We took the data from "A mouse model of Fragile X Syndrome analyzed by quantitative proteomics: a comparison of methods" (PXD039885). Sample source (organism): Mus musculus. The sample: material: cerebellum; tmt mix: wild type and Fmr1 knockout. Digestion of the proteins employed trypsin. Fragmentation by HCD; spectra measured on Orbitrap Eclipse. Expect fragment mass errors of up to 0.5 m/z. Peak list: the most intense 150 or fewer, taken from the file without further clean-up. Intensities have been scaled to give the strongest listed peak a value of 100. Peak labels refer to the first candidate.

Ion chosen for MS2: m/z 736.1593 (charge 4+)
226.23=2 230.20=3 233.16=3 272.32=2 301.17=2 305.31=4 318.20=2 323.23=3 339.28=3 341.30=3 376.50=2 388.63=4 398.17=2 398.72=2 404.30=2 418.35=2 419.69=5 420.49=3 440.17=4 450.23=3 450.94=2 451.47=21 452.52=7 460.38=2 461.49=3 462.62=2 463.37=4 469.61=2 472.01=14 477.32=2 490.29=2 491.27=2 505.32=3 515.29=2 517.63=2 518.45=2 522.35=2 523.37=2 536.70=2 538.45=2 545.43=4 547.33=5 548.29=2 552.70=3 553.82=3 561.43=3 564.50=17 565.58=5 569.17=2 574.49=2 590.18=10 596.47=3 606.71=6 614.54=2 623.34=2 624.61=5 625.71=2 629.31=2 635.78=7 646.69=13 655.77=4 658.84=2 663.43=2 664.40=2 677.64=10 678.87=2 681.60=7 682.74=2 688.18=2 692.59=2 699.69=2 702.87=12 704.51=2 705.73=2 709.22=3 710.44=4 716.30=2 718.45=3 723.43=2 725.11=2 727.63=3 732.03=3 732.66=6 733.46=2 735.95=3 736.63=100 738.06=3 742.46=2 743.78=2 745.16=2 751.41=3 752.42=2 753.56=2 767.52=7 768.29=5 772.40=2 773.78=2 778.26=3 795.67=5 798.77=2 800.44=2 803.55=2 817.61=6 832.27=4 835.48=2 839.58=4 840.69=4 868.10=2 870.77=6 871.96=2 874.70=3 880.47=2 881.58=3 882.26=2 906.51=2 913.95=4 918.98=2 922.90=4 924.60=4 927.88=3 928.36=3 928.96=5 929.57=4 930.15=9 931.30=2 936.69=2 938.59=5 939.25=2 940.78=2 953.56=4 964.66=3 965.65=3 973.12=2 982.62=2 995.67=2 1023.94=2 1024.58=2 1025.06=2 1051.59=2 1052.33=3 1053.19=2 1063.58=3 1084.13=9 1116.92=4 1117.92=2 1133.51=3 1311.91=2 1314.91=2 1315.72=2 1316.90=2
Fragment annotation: {"451.47": "y1 +K[TMTpro]", "564.50": "y2 +I", "677.64": "y3 +I", "1116.92": "y7", "709.22": "y9^2+ +HY", "870.77": "y12^2+ +PII", "681.60": "b3 +[TMTpro]-FTQ", "795.67": "b4 +N", "832.27": "b11^2+", "1133.51": "b16^2+", "565.58": "y2 iso1", "682.74": "b3 iso1", "1117.92": "y7 iso1"}
Interpretation: [TMTpro]-FTQNM[Oxidation]M[Oxidation]LPIIHYPNEVIIK[TMTpro], secure, 99%
Modifications: a TMTpro tag on the N-terminus, oxidation on M5, oxidation on M6 and a TMTpro tag on K19; Theoretical neutral mass: 2940.6102 Da; Matched intensity: 14%; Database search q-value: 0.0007; Protein: NAD(P)H oxidoreductase RTN4IP1, mitochondrial (Rtn4ip1, Q924D0); Protein positions: 59-77; Organism: Mus musculus; Precursor neutral mass: 2940.608 Da; Residues the ladder does not order: F1-Q3, M5-L7, P8-I10, P13-V16